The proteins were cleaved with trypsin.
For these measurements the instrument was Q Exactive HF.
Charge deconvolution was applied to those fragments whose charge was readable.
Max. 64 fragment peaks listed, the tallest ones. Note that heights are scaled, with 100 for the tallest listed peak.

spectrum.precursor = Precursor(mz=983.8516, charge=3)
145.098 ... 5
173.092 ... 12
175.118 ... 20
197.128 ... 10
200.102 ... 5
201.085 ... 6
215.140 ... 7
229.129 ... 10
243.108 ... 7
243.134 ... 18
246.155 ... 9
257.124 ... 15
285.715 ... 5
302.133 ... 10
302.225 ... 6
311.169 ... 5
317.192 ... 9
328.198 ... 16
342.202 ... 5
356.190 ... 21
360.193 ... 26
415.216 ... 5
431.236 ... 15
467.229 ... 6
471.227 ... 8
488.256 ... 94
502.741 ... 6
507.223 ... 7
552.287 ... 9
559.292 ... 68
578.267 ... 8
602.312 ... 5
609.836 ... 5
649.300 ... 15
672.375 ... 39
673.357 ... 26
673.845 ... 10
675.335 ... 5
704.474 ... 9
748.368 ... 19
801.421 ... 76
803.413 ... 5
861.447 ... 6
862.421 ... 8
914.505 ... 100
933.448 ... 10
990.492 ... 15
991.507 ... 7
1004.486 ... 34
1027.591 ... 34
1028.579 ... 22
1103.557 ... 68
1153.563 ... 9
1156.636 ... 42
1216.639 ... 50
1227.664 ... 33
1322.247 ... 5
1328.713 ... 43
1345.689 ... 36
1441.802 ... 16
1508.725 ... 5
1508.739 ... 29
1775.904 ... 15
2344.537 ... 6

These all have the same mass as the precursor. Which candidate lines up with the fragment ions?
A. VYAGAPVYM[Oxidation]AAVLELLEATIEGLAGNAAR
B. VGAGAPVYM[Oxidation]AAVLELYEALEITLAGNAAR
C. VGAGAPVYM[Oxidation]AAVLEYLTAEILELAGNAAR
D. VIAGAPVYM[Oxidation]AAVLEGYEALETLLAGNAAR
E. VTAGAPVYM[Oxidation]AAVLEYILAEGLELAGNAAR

Answer: C (VGAGAPVYM[Oxidation]AAVLEYLTAEILELAGNAAR). Match counts for b and y ions: 7 for A, 15 for B, 22 for C, 8 for D and 9 for E.

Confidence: confident
Assigned peaks: 175.118 = y1, 246.155 = y2, 317.192 = y3, 431.236 = y4, 488.256 = y5, 559.292 = y6, 672.375 = y7, 801.421 = y8, 914.505 = y9, 1027.591 = y10, 1156.636 = y11, 1227.664 = y12, 1328.713 = y13, 1441.802 = y14, 356.190 = b5, 862.421 = b9, 933.448 = b10, 1004.486 = b11, 1103.557 = b12, 1216.639 = b13, 1345.689 = b14, 1508.739 = b15, 229.129 = y2-NH3, 471.227 = y5-NH3, 1775.904 = b18-H2O, 328.198 = a5, 145.098 = TA-CO internal, 173.092 = TA internal, 197.128 = PV internal, 200.102 = AGA internal, 201.085 = AE internal, 215.140 = LT internal, 243.108 = AGN internal, 243.134 = LE internal, 257.124 = NAA internal, 302.133 = TAE internal, 342.202 = VLE internal, 360.193 = PVY internal, 415.216 = LTAE internal, 507.223 = PVYM[Oxidation] internal, 578.267 = PVYM[Oxidation]A internal, 649.300 = PVYM[Oxidation]AA internal